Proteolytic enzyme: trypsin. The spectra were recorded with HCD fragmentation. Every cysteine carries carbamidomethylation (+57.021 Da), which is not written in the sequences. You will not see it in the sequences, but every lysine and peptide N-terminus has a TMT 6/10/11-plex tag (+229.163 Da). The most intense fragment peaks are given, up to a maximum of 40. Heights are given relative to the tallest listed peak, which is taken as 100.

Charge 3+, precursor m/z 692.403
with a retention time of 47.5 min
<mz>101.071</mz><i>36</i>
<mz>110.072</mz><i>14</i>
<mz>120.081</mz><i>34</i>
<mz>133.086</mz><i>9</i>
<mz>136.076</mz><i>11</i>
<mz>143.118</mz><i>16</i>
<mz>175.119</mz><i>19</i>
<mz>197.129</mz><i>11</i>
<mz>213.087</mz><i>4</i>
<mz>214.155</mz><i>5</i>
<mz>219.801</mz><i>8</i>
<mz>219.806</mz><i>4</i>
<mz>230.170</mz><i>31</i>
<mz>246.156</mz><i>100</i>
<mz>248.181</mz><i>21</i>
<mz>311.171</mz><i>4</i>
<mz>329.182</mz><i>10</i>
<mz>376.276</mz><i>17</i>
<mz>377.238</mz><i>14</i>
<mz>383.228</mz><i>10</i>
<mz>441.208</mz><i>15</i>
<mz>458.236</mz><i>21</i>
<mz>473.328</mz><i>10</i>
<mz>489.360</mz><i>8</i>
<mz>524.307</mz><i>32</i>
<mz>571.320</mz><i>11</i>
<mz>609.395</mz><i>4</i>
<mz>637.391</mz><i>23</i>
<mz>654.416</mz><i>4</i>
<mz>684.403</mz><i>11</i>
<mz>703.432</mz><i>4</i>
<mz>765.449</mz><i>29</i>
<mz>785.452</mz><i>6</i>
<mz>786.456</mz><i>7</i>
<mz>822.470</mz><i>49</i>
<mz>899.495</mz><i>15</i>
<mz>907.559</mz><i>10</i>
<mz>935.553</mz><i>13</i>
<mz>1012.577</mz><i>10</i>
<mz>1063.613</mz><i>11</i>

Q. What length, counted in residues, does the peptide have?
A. 16 residues.

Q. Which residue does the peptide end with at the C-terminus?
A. R, arginine.

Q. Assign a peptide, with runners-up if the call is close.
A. {"FFLQGIQLNTILPDAR": 0.99}

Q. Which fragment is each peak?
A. y2 at 246.16; b5 at 822.47; imm. Q at 101.07; imm. F at 120.08; b2 at 524.31; intact tag at 230.17; b4 at 765.45; b3 at 637.39; y4 at 458.24; y1 at 175.12; y4-NH3 at 441.21; y8 at 899.50; b1 at 377.24; b6 at 935.55; y5 at 571.32; y6 at 684.40; b7 at 1063.61; y9 at 1012.58; internal-LNT at 329.18; a6 at 907.56; y7 at 785.45; internal-PD at 213.09; internal-LNT-H2O at 311.17; a3 at 609.40

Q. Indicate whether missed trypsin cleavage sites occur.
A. No, none.

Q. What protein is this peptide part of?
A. Lysosome-associated membrane glycoprotein 1 (LAMP1, P11279), residues 299 to 314.

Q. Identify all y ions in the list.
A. y1, y2, y4, y5, y6, y7, y8 and y9.

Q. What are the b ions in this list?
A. b1, b2, b3, b4, b5, b6 and b7.